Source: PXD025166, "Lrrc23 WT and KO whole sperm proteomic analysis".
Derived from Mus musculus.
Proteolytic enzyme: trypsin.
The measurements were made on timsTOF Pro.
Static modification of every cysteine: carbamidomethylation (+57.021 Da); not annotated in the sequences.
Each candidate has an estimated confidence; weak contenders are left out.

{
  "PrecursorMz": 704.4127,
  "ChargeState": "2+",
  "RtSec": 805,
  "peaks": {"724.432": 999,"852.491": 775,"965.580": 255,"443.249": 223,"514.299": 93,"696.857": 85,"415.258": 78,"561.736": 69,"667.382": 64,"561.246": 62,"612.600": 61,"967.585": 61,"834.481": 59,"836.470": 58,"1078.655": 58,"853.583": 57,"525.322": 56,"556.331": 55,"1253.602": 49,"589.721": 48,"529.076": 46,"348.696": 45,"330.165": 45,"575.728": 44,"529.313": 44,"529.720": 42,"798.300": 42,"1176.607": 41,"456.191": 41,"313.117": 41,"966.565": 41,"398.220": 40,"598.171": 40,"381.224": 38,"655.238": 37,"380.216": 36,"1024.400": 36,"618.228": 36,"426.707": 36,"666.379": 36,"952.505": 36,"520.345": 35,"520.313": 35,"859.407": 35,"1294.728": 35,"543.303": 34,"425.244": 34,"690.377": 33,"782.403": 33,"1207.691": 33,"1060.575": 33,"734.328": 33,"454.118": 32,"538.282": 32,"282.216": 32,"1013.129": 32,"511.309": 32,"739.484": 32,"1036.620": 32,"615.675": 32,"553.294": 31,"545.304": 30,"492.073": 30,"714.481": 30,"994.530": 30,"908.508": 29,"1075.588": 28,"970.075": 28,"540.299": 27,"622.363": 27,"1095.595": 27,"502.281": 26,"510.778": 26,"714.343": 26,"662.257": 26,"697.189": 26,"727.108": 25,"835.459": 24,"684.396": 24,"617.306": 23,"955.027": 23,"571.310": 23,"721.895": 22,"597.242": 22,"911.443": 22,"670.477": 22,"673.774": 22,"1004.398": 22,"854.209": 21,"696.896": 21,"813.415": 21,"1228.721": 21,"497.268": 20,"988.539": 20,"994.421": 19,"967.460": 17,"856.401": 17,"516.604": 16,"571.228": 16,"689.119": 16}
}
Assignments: 514.299 -> y4, 852.491 -> y7 +LPQ, 965.580 -> y8 +L, 1294.728 -> y11 +ISE, 443.249 -> b4, 556.331 -> b5 +L, 497.268 -> y4-NH3, 834.481 -> y7-H2O, 835.459 -> y7-NH3, 425.244 -> b4-H2O, 330.165 -> internal-ISE
ID: LISELLPQIPER (90%)
PTMs: none | Chemical formula: C64H110N16O19 | Matched intensity: 28% | From protein: Sorbin and SH3 domain-containing protein 2 (Sorbs2, Q3UTJ2) | Protein positions: 839-850 | Taxon: Mus musculus | Stretches of unproven order: I2-E4, L6-Q8, I9-R12